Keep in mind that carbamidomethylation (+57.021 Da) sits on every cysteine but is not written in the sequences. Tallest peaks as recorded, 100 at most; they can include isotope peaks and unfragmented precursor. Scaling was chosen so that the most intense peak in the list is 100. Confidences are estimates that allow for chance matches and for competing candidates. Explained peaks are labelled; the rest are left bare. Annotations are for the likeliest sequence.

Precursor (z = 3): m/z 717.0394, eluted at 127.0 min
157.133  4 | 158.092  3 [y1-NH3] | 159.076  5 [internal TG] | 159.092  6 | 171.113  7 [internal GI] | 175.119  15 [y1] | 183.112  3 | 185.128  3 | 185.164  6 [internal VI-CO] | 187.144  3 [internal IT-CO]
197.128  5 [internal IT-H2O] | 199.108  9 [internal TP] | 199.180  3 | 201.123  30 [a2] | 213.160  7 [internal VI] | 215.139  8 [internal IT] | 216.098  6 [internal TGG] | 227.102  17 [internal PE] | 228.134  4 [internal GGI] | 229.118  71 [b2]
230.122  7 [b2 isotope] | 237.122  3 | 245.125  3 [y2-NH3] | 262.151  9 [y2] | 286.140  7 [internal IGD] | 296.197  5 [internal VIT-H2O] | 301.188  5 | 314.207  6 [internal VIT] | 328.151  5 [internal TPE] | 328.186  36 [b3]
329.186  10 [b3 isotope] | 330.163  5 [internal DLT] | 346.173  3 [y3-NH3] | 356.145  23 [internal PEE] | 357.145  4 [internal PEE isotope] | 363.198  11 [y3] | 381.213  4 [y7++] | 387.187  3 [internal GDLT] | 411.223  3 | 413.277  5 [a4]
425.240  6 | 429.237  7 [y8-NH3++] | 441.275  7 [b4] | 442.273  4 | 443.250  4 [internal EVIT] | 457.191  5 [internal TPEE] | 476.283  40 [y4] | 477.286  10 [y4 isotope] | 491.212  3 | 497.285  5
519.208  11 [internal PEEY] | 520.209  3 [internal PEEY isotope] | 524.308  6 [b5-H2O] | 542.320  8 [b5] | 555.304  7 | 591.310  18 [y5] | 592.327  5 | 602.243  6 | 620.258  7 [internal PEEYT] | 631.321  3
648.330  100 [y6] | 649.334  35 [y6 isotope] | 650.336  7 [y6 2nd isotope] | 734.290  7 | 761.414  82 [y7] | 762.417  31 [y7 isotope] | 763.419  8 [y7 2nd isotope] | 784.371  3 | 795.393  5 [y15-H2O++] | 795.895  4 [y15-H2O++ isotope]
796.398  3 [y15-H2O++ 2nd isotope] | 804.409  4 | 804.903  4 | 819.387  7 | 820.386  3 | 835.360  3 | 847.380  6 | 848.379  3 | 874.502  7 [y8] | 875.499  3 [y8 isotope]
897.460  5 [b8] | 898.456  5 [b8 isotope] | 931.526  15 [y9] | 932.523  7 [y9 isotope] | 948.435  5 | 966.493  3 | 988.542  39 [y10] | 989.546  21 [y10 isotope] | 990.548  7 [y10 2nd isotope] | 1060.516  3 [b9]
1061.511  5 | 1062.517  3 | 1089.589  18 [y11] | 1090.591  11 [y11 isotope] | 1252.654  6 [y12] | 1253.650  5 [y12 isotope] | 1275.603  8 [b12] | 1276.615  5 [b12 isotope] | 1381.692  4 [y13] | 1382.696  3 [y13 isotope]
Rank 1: VEVITPEEYTGGIIGDLTSR
Estimated confidence: 0.99
PTMs: none; Elemental formula: C94H153N23O34; Error: +0.6 ppm; Cleavages seen: 17 of 19; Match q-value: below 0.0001; From protein: Elongation factor G (fusA, Q5LMR4); Location: 621-640; Organism: Ruegeria pomeroyi; Measured neutral mass: 2148.096 Da; Order not fixed by the main ion series: V1-E2, P6-E7

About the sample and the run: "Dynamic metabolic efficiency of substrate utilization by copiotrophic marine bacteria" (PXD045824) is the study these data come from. The study covers Alteromonas macleodii and Ruegeria pomeroyi DSS-3. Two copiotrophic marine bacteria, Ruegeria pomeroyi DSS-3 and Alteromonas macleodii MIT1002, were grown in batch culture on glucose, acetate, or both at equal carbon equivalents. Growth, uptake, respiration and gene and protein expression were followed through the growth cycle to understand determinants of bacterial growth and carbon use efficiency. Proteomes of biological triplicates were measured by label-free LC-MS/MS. Conditions of this sample: strain: DSS-3; material: cells; medium: glucose + acetate. The digestion used trypsin. Instrument used: Orbitrap Fusion.